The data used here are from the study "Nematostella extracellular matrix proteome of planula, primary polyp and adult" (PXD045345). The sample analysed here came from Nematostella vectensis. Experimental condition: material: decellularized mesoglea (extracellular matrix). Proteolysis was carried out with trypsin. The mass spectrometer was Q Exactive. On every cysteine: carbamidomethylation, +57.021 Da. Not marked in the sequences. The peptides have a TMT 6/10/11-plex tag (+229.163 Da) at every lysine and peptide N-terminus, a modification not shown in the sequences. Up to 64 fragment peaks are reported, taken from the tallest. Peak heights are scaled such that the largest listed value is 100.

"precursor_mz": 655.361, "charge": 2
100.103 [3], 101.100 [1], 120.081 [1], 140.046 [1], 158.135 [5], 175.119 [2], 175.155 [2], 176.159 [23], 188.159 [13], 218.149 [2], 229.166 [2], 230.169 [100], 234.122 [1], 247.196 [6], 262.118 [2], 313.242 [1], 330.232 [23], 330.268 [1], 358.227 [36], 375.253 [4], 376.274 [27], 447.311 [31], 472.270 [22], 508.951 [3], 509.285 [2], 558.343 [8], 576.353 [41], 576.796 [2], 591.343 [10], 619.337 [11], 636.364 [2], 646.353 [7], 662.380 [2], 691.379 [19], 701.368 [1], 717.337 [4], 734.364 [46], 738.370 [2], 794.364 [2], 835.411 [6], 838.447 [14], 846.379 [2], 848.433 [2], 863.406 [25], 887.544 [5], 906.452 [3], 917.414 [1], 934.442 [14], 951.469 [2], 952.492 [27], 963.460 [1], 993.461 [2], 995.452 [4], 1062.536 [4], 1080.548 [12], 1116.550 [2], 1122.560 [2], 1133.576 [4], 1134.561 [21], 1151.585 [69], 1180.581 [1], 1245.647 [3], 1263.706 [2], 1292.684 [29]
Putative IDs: {"QNFDEAK": "99%"}
Calculated monoisotopic mass: 1308.7080 Da; Matched intensity: 66%; Measured neutral mass: 1308.707 Da; Stretches of unproven order: none
Peak assignments:
120.081 → imm(F)
230.169 → tag ion
234.122 → internal-NF-CO
262.118 → internal-NF
330.232 → a_1
358.227 → b_1
376.274 → y_1
447.311 → y_2
472.270 → b_2
558.343 → y_3-H2O
576.353 → y_3
591.343 → a_3
619.337 → b_3
646.353 → precursor-H2O++
691.379 → y_4
717.337 → b_4-NH3
734.364 → b_4
835.411 → a_5
838.447 → y_5
846.379 → b_5-NH3
863.406 → b_5
906.452 → a_6
917.414 → b_6-NH3
934.442 → b_6
952.492 → y_6